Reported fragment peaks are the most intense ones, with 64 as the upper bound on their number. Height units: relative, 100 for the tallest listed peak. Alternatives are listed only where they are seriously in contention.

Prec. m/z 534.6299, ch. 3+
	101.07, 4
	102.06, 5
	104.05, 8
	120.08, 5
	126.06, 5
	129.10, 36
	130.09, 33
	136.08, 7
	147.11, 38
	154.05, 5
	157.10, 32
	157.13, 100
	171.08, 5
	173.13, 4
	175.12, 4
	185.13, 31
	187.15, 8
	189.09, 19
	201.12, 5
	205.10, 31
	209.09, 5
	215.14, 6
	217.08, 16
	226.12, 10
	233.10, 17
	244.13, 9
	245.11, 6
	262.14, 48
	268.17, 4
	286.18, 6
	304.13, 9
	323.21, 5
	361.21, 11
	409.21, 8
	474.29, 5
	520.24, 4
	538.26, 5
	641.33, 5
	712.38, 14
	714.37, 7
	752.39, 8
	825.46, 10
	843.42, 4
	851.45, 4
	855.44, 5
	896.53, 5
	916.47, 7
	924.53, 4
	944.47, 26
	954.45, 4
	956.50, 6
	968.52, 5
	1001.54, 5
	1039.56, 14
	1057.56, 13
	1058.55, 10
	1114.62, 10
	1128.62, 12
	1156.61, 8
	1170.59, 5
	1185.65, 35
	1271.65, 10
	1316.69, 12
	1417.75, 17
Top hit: ALTMALNRQELVDK (near certain, 99%)
Calculated monoisotopic mass: 1600.8607 Da
Mass error: +4.5 ppm
Intensity explained: 57%
Bond coverage: 8 of 13
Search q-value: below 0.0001
Precursor neutral mass: 1600.868 Da
Order not fixed by the main ion series: A1-L2, M4-A5, N7-E10
Fragment annotation: y1 +K at 147.11 | y2 +D at 262.14 | y3 +V at 361.21 | y4 +L at 474.29 | y8 at 1001.54 | y9 +L at 1114.62 | y11 +MA at 1316.69 | y12 +T at 1417.75 | b2 +AL at 185.13 | b3 +T at 286.18 | y1-H2O at 129.10 | y1-NH3 at 130.09 | y2-H2O at 244.13 | y2-NH3 at 245.11 | y6-NH3 at 714.37 | b3-H2O at 268.17 | a2 at 157.13 | LT-CO internal at 187.15 | TM-CO internal at 205.10 | LT internal at 215.14 | TM internal at 233.10 | TMA internal at 304.13 | immonium Q at 101.07 | immonium E at 102.06 | immonium M at 104.05
Probably co-isolated: SEVTIEFDK [z=2] - b2 at 217.08 | y3 at 409.21 | y4 at 538.26 | y6 at 752.39 | y7 at 851.45

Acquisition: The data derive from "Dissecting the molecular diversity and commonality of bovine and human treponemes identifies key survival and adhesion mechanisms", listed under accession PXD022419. Recorded for this sample: material: cell pellet. Proteolysis: trypsin. Source instrument: Q Exactive.